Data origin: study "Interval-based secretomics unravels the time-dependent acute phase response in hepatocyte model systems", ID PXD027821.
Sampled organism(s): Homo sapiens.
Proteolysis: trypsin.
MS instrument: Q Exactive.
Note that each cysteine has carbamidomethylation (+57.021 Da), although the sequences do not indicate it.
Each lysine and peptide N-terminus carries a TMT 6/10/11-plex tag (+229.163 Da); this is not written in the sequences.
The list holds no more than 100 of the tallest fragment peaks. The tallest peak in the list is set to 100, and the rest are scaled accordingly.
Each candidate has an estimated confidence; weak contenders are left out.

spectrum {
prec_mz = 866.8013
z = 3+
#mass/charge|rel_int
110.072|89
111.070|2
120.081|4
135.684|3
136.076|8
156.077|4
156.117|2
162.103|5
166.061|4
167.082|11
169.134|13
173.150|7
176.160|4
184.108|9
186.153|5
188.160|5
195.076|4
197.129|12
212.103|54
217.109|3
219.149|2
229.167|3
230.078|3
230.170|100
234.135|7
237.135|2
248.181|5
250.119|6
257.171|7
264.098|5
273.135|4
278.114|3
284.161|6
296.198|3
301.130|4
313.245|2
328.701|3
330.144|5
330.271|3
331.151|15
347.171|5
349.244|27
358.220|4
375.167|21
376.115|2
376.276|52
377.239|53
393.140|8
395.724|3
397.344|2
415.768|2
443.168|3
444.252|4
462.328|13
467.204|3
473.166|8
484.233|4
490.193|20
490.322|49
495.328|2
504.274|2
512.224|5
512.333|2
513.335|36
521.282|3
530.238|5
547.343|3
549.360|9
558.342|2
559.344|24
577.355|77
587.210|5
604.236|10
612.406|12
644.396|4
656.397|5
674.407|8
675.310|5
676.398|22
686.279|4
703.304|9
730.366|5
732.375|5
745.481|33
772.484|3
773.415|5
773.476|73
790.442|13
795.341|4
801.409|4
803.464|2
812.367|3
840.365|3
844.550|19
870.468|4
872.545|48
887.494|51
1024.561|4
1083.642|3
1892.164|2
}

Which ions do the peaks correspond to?
376.276 is y1 +K, 513.335 is y2 +H, 257.171 is y2++, 676.398 is y3 +Y, 790.442 is y4 +N, 395.724 is y4++, 887.494 is y5 +P, 444.252 is y5++, 1024.561 is y6 +H, 377.239 is b1 +F, 490.322 is b2 +L, 577.355 is b3 +S, 674.407 is b4 +P, 773.476 is b5 +V, 872.545 is b6 +V, 1083.642 is b8 +PN, 495.328 is y2-H2O, 773.415 is y4-NH3, 870.468 is y5-NH3, 559.344 is b3-H2O, 656.397 is b4-H2O, 349.244 is a1, 462.328 is a2, 549.360 is a3, 745.481 is a5, 844.550 is a6, 169.134 is int. PV-CO, 184.108 is int. PN-CO, 197.129 is int. PV, 212.103 is int. PN, 230.078 is int. DN, 237.135 is int. VH, 250.119 is int. NY-CO, 273.135 is int. YH-CO, 278.114 is int. NY, 284.161 is int. SPV, 296.198 is int. PVV, 301.130 is int. YH, 375.167 is int. PNY, 393.140 is int. NYD, 490.193 is int. PNYD, 512.224 is int. HPNY, 604.236 is int. PNYDN, 703.304 is int. PNYDNV, 110.072 is immonium H, 120.081 is immonium F, 136.076 is immonium Y, 230.170 is tag ion

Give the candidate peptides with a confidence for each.
FLSPVVPNYDNVHPNYHK
Match confidence: 99%

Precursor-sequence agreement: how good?
Error +0.9 ppm vs. calculated m/z 866.8005.